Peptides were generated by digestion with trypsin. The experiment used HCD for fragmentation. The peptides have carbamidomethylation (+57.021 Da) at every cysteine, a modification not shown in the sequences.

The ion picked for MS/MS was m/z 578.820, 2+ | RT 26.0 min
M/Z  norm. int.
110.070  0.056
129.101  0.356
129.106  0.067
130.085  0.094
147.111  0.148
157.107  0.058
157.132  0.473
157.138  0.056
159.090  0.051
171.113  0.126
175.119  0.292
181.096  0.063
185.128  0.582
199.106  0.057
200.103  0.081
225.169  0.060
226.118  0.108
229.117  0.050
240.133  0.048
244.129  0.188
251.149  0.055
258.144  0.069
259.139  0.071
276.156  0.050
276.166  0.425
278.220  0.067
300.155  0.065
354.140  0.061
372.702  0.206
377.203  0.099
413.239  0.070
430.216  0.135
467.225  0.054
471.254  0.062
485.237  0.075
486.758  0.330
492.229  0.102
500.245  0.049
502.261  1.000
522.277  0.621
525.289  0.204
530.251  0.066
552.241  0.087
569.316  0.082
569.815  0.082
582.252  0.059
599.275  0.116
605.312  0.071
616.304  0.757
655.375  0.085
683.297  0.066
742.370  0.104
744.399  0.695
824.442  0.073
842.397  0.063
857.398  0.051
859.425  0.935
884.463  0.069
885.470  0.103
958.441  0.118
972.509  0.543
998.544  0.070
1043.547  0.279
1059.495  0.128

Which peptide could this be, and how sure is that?
IALDKNPETR 0.99

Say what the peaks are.
y1-H2O = 157.107; a2 = 157.132; y1 = 175.119; b2 = 185.128; LD internal = 229.117; DK internal = 244.129; y2-NH3 = 259.139; y2 = 276.166; ALD internal = 300.155; y6++ = 372.702; b4 = 413.239; y7++ = 430.216; LDKN internal = 471.254; y4-NH3 = 485.237; y8++ = 486.758; y4 = 502.261; y9++ = 522.277; parent-H2O++ = 569.815; y5-NH3 = 599.275; y5 = 616.304; b6 = 655.375; y6 = 744.399; y7-NH3 = 842.397; y7 = 859.425; y8 = 972.509; y9 = 1043.547

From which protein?
Serine/threonine-protein kinase 10 (STK10, O94804), residues 273 to 282.

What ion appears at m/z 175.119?
The peak at m/z 175.119 is assigned to y1, which represents the last residue (R), charge 1+.